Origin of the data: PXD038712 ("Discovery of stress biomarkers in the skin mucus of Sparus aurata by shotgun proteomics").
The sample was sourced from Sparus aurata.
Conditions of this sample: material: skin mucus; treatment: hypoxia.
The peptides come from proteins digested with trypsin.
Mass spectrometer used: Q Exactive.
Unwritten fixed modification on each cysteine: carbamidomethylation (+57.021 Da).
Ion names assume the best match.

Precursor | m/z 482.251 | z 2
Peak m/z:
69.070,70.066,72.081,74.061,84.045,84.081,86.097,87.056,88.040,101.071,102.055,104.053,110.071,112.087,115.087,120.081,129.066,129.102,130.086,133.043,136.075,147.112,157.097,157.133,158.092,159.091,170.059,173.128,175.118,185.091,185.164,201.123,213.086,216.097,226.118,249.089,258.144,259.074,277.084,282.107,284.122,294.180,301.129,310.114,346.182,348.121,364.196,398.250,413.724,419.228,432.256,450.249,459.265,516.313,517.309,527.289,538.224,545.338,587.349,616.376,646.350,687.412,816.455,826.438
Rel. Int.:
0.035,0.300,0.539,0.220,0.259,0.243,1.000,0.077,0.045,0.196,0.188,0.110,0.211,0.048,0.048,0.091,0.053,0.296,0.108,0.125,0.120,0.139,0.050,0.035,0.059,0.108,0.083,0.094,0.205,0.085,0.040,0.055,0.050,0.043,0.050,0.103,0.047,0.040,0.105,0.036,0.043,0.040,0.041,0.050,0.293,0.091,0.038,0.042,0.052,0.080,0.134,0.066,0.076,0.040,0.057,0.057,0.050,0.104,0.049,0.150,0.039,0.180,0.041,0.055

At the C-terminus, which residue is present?
Arginine, symbol R.

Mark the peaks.
175.118 y1 +R
432.256 y4 +SAV
545.338 y5 +L
616.376 y6 +A
687.412 y7 +A
816.455 y8 +E
277.084 b2 +M[Oxidation]E
348.121 b3 +A
158.092 y1-NH3
213.086 b2-CH4SO
259.074 b2-H2O
284.122 b3-CH4SO
249.089 a2
450.249 p-CH4SO^2+
258.144 int. SAV
72.081 imm V
84.045 imm E-H2O
86.097 imm L/I
102.055 imm E
104.053 imm M
112.087 imm R-NH3

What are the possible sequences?
M[Oxidation]EAALSAVR
Estimated confidence: near certain

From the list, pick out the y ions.
y1, y4, y5, y6, y7 and y8.

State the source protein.
Gelsolin (GSN, A0A671U3D8), residues 725 to 733.

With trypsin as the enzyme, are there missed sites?
None were missed.

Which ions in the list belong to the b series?
b2 and b3.